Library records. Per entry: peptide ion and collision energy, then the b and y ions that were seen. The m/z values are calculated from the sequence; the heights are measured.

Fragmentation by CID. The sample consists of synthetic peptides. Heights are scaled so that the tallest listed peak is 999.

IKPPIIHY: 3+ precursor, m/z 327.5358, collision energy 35
• 170.123	4 = b3++
• 182.081	132 = y1
• 218.650	40 = b4++
• 242.186	58 = b2
• 273.158	7 = y4++
• 275.192	170 = b5++
• 321.684	50 = y5++
• 331.734	2 = b6++
• 339.239	17 = b3
• 370.211	273 = y6++
• 400.263	132 = b7++
• 432.224	863 = y3
• 434.258	999 = y7++
• 436.292	73 = b4
• 545.308	85 = y4
• 549.376	7 = b5
• 642.361	10 = y5
• 739.414	5 = y6

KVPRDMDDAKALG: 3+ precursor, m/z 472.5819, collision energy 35
• 163.115	1 = b3++
• 189.123	11 = y2
• 228.171	19 = b2
• 230.150	1 = y5++
• 260.160	6 = y3
• 287.663	1 = y6++
• 298.679	11 = b5++
• 325.223	2 = b3
• 345.177	2 = y7++
• 364.200	4 = b6++
• 388.255	6 = y4
• 421.713	25 = b7++
• 459.293	40 = y5
• 468.211	1 = y9++
• 481.325	1 = b4
• 514.745	22 = b9++
• 546.261	3 = y10++
• 574.320	27 = y6
• 578.793	36 = b10++
• 594.788	999 = y11++
• 644.322	214 = y12++
• 689.346	5 = y7
• 727.392	1 = b6
• 820.387	12 = y8
• 842.419	2 = b7
• 935.414	1 = y9
• 957.446	2 = b8
• 1028.483	5 = b9
• 1091.515	1 = y10

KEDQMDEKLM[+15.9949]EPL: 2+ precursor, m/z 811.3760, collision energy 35
• 229.155	111 = y2
• 258.145	42 = b2
• 358.197	54 = y3
• 373.172	272 = b3
• 374.153	35 = b6++
• 438.231	6 = y7++
• 501.230	69 = b4
• 505.233	69 = y4
• 559.263	19 = b9++
• 561.264	3 = y9++
• 618.317	86 = y5
• 625.294	18 = y10++
• 632.271	250 = b5
• 697.302	860 = b11++
• 745.829	272 = b12++
• 746.412	382 = y6
• 747.298	999 = b6
• 747.329	999 = y12++
• 875.454	583 = y7
• 876.340	509 = b7
• 990.481	248 = y8
• 1004.435	391 = b8
• 1117.519	270 = b9
• 1121.522	148 = y9
• 1249.580	207 = y10
• 1264.555	348 = b10
• 1364.607	175 = y11
• 1393.597	770 = b11
• 1490.650	1 = b12
• 1493.650	115 = y12

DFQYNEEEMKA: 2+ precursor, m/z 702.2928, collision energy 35
• 218.150	28 = y2
• 263.103	17 = b2
• 349.190	22 = y3
• 391.161	33 = b3
• 478.233	39 = y4
• 554.225	41 = b4
• 571.245	133 = y9++
• 644.779	999 = y10++
• 657.769	870 = b10++
• 668.267	41 = b5
• 736.318	30 = y6
• 797.310	27 = b6
• 850.361	77 = y7
• 926.353	25 = b7
• 1013.424	111 = y8
• 1055.395	37 = b8
• 1141.483	31 = y9
• 1186.436	136 = b9
• 1288.551	1 = y10
• 1314.531	6 = b10

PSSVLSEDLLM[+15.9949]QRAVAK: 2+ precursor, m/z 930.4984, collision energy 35
• 272.124	4 = b3
• 317.218	54 = y3
• 371.193	122 = b4
• 388.255	117 = y4
• 484.277	306 = b5
• 544.357	282 = y5
• 571.309	39 = b6
• 645.348	25 = y11++
• 672.415	353 = y6
• 688.864	40 = y12++
• 700.351	196 = b7
• 736.874	254 = b13++
• 745.406	109 = y13++
• 772.393	510 = b14++
• 794.940	71 = y14++
• 815.378	848 = b8
• 819.451	494 = y7
• 821.927	301 = b15++
• 857.446	430 = b16++
• 881.972	233 = y16++
• 928.462	5 = b9
• 1041.546	164 = b10
• 1045.619	999 = y9
• 1160.646	506 = y10
• 1188.582	107 = b11
• 1289.688	258 = y11
• 1316.640	68 = b12
• 1376.720	481 = y12
• 1472.741	111 = b13
• 1489.804	169 = y13
• 1543.778	44 = b14
• 1588.873	33 = y14
• 1642.847	247 = b15
• 1675.905	26 = y15
• 1713.884	67 = b16

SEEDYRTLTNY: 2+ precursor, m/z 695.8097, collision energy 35
• 217.082	119 = b2
• 296.124	287 = y2
• 346.124	56 = b3
• 397.172	431 = y3
• 461.151	136 = b4
• 465.738	6 = y7++
• 497.727	68 = b8++
• 510.256	80 = y4
• 523.251	42 = y8++
• 548.251	78 = b9++
• 587.772	409 = y9++
• 605.273	623 = b10++
• 611.304	193 = y5
• 624.215	121 = b5
• 652.294	19 = y10++
• 767.405	268 = y6
• 780.316	372 = b6
• 881.364	147 = b7
• 930.468	192 = y7
• 994.448	999 = b8
• 1045.495	167 = y8
• 1095.495	666 = b9
• 1174.537	228 = y9
• 1209.538	96 = b10

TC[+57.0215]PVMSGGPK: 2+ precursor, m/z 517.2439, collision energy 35
• 223.124	1 = y5++
• 244.166	5 = y2
• 262.086	311 = b2
• 301.187	3 = y3
• 338.178	1 = y7++
• 358.208	5 = y4
• 359.138	4 = b3
• 386.705	51 = y8++
• 445.241	11 = y5
• 458.207	13 = b4
• 466.720	15 = y9++
• 576.281	18 = y6
• 589.247	6 = b5
• 675.349	11 = y7
• 676.279	5 = b6
• 733.301	1 = b7
• 772.402	999 = y8
• 790.322	22 = b8
• 887.375	7 = b9
• 932.433	1 = y9